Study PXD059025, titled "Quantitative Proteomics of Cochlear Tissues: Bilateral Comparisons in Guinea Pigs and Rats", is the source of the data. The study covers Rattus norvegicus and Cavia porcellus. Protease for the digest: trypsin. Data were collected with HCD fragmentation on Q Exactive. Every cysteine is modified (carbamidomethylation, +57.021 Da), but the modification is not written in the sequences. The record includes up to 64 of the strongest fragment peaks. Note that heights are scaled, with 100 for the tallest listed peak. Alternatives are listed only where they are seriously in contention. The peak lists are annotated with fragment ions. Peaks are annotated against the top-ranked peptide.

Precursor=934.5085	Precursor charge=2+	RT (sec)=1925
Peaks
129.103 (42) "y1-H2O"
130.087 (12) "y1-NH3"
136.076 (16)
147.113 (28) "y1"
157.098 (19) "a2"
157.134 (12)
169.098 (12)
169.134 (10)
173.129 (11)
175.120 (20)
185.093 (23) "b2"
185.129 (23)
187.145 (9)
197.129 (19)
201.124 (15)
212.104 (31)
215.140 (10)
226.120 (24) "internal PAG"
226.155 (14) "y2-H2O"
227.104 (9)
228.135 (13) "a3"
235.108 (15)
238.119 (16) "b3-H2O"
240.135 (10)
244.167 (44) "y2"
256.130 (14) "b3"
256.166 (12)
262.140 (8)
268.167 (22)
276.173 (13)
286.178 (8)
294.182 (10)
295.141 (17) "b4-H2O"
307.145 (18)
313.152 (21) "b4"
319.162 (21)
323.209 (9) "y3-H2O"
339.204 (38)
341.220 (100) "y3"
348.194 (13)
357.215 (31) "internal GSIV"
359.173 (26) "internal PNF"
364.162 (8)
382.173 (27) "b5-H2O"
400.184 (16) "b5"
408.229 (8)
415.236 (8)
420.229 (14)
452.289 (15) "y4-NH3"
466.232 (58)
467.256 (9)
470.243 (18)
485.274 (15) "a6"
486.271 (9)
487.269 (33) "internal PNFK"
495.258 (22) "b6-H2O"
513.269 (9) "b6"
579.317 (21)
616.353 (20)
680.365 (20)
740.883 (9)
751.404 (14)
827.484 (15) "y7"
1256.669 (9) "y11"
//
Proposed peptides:
  SPAGSIVSDLNPNFKPPK	confident, 99%
PTMs: none | Molecular formula: C84H134N22O26 | Calculated monoisotopic mass: 1866.9840 Da | Error: +9.9 ppm | Intensity explained: 50% | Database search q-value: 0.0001 | Neutral mass: 1867.002 Da | Order taken from the database: S1-P2, S8-N11, P12-K15